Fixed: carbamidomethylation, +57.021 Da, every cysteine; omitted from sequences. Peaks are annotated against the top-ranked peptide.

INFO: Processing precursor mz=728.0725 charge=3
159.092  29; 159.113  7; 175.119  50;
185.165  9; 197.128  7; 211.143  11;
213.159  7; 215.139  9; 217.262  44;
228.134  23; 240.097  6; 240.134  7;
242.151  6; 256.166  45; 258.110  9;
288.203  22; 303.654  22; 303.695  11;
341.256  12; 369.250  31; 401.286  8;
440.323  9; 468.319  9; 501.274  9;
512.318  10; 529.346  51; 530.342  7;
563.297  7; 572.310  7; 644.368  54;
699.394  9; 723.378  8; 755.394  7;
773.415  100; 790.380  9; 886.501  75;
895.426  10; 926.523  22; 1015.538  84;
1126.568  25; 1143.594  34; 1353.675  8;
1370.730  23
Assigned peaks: y1 +R = 175.12; y2 +I = 288.20; y3 +I = 401.29; y4 +Q = 529.35; y5 +D = 644.37; y6 +E = 773.42; y7 +L = 886.50; y8 +E = 1015.54; y9 +Q = 1143.59; y9^2 = 572.31; y12 +GGL = 1370.73; b3 +VGV = 256.17; b4 +I = 369.25; b5 +V = 468.32; b8 +SSG = 699.39; b11 +IGG = 926.52; y4-NH3 = 512.32; y9-NH3 = 1126.57; y9-H2O^2 = 563.30; a4 = 341.26; a5 = 440.32; VI-CO internal = 185.17; VI internal = 213.16; GIG internal = 228.13; QE-H2O internal = 240.10; LQ internal = 242.15; QE internal = 258.11
Shortlist: {"VGVIVSSGIGGLQELEDQIIR": 0.99}
PTMs: none | Formula: C95H164N26O32 | Error: -2.2 ppm | Backbone bonds with an ion: 15 of 20 | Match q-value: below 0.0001 | Protein's organism: Streptococcus mutans | Observed mass: 2181.196 Da | Order not fixed by the main ion series: V1-V3, S6-G8

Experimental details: Organism of origin: Streptococcus mutans serotype C. Conditions of this sample: material: cytoplasmic membrane; medium: Terleckyj defined medium; genotype: wild type. The protease used was trypsin. Instrument used: Q Exactive HF.